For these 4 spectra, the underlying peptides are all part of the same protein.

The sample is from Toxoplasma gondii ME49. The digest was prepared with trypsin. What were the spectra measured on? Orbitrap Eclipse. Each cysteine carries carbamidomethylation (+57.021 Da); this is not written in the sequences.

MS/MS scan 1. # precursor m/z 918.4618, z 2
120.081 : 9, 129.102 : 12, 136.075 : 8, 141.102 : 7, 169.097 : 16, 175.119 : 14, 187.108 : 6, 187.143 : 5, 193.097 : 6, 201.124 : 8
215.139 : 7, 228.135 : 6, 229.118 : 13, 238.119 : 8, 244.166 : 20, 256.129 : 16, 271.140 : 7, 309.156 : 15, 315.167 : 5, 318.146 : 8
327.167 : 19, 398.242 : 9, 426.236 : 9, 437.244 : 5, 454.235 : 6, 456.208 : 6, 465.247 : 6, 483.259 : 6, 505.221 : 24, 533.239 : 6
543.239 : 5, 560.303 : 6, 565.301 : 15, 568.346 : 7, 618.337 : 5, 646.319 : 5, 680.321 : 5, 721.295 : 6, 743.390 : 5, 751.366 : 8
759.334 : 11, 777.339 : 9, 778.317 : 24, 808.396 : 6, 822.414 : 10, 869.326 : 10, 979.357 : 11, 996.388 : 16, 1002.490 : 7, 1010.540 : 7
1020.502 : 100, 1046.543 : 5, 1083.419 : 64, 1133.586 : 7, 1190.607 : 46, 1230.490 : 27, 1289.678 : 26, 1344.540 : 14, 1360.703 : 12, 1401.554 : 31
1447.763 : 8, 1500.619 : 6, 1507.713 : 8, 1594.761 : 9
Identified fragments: 244.166 y_2 +PK | 565.301 y_5 +SSF | 680.321 y_6 +D | 751.366 y_7 +A | 1020.502 y_10 +PTA | 1133.586 y_11 +L | 1190.607 y_12 +G | 1289.678 y_13 +V | 1360.703 y_14 +A | 1447.763 y_15 +S | 318.146 b_3 +GYP | 646.319 b_7 | 129.102 y_1-18 | 1002.490 y_10-18 | 193.097 a_2 | 228.135 internal AVG | 238.119 internal PAS-18 | 256.129 internal PAS | 315.167 internal SAVG | 327.167 internal PASA | 426.236 internal PASAV | 456.208 internal PTAAD | 483.259 internal PASAVG | 543.239 internal PTAADS | 120.081 immonium F | 136.075 immonium Y
Putative peptide: GYPASAVGLPTAADSSFPK
Match probability: 0.99

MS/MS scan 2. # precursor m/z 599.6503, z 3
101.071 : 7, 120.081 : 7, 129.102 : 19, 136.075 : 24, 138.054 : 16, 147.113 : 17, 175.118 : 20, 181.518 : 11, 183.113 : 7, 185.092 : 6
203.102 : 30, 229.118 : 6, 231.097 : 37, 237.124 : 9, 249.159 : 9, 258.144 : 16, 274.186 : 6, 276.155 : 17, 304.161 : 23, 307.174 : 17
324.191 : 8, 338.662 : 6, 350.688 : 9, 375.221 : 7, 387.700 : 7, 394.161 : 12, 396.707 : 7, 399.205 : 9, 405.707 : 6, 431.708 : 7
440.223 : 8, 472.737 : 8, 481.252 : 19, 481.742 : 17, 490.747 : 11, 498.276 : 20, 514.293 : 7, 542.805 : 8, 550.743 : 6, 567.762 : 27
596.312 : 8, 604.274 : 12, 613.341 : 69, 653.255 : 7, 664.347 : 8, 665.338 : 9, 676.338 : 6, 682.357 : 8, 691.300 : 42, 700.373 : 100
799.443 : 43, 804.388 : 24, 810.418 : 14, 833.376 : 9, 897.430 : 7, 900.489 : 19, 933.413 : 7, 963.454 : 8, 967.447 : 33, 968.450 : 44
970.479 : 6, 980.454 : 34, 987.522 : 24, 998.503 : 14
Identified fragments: 175.118 y_1 +R | 274.186 y_2 +V | 613.341 y_5 +PQN | 307.174 y_5^2+ | 700.373 y_6 +S | 350.688 y_6^2+ | 799.443 y_7 +V | 900.489 y_8 +T | 987.522 y_9 +S | 399.205 b_3 +QNR | 498.276 b_4 +V | 682.357 b_6 +PS | 810.418 b_7 +Q | 405.707 b_7^2+ | 998.503 b_9 +ST | 596.312 y_5-17 | 970.479 y_9-17 | 481.252 b_4-17 | 664.347 b_6-18 | 665.338 b_6-17 | 396.707 b_7-18^2+ | 440.223 b_8-18^2+ | 490.747 b_9-18^2+ | 101.071 a_1 | 185.092 internal PS
Putative peptide: QNRVPSQSTVSPQNVR
Match probability: 0.99

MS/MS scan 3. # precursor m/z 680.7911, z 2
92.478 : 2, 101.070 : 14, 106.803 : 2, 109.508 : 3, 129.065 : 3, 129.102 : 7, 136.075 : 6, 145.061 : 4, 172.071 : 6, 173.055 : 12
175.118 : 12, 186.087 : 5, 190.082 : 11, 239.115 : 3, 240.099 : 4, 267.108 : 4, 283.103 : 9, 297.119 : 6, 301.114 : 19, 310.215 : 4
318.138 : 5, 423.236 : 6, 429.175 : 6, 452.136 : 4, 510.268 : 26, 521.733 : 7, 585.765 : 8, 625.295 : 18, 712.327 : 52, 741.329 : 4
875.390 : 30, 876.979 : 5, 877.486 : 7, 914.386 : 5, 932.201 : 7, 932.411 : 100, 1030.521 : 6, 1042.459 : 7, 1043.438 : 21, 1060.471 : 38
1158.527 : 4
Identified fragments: 175.118 y_1 +R | 423.236 y_3 +TF | 510.268 y_4 +S | 625.295 y_5 +D | 712.327 y_6 +S | 875.390 y_7 +Y | 932.411 y_8 +G | 1060.471 y_9 +Q | 173.055 b_2 +DG | 301.114 b_3 +Q | 429.175 b_4 +Q | 1042.459 y_9-18 | 1043.438 y_9-17 | 521.733 y_9-18^2+ | 585.765 y_10-18^2+ | 283.103 b_3-18 | 145.061 a_2 | 186.087 internal GQ | 101.070 immonium Q | 136.075 immonium Y
Putative peptide: DGQQGYSDSTFR
Match probability: 0.99

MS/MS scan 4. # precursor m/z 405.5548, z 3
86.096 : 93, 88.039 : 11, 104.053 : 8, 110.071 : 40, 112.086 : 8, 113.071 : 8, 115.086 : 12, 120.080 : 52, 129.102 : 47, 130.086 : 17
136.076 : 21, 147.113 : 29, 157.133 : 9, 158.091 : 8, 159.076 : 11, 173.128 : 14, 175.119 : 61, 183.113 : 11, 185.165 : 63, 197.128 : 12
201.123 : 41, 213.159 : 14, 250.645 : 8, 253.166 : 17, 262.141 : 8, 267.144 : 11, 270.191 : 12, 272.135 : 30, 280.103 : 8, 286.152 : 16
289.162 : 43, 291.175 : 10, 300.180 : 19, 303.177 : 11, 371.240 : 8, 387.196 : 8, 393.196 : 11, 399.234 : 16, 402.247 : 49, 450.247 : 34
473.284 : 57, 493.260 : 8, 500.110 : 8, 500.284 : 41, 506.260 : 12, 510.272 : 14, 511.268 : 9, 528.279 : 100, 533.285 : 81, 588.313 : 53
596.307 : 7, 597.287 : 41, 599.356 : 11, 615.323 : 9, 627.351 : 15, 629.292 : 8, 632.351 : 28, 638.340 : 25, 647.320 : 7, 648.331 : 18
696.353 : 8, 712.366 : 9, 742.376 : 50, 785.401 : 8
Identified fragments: 175.119 y_1 +R | 289.162 y_2 +N | 402.247 y_3 +L | 473.284 y_4 +A | 588.313 y_5 +D | 270.191 b_2 +LR | 399.234 b_3 +E | 528.279 b_4 +E | 627.351 b_5 +V | 742.376 b_6 +D | 158.091 y_1-17 | 272.135 y_2-17 | 253.166 b_2-17 | 510.272 b_4-18 | 371.240 a_3 | 500.284 a_4 | 599.356 a_5 | 286.152 internal RE | 86.096 immonium L/I | 88.039 immonium D | 112.086 immonium R-17
Putative peptide: LREEVDALNR
Match probability: 0.99

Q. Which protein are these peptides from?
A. Uncharacterized protein (TGME49_292950, A0A125YMU5).